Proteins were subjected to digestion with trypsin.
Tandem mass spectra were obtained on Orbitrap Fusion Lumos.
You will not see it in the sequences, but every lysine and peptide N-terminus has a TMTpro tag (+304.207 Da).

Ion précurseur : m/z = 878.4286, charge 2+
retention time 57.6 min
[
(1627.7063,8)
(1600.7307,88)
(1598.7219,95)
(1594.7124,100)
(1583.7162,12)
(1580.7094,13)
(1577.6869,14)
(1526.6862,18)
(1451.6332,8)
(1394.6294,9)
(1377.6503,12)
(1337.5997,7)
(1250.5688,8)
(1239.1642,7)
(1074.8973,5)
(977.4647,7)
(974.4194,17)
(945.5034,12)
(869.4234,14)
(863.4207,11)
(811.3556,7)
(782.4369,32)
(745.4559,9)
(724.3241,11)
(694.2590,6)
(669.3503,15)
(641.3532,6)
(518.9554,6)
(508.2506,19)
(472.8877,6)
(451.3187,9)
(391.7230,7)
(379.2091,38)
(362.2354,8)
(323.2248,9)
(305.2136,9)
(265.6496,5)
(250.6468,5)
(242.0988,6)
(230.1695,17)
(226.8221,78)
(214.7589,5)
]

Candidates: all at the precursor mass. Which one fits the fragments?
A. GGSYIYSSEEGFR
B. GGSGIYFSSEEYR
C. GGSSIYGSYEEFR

Option A, GGSYIYSSEEGFR.

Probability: 99%
Peaks accounted for: 305.2136 (tag ion); 362.2354 (b1); 379.2091 (y3); 508.2506 (y4); 641.3532 (a4); 669.3503 (b4); 724.3241 (y6); 782.4369 (b5); 811.3556 (y7); 869.4234 (precursor-H2O 2+); 945.5034 (b6); 974.4194 (y8); 1250.5688 (y10); 1337.5997 (y11); 1377.6503 (b10); 1394.6294 (y12)